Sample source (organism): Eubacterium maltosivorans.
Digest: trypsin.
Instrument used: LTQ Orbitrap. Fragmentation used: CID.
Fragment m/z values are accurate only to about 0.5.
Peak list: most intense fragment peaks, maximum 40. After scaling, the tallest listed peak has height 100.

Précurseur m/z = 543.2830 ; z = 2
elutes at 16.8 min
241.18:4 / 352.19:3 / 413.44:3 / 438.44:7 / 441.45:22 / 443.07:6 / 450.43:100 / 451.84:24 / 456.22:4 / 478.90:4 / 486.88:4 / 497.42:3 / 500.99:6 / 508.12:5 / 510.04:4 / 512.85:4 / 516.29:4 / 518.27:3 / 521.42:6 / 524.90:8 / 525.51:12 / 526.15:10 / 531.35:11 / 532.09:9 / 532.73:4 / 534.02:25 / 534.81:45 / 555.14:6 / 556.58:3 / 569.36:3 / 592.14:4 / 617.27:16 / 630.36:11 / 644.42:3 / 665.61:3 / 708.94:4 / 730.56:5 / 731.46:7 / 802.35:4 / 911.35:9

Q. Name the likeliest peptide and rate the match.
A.
  ADPATVEQVR (prob. 99%)

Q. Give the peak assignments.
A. 441.45: y8-18^2, 450.43: y8^2, 456.22: b5, 531.35: y4, 534.02: parent-18^2, 555.14: b6, 630.36: y5, 731.46: y6, 802.35: y7, 911.35: b9

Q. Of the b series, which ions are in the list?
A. b5, b6 and b9.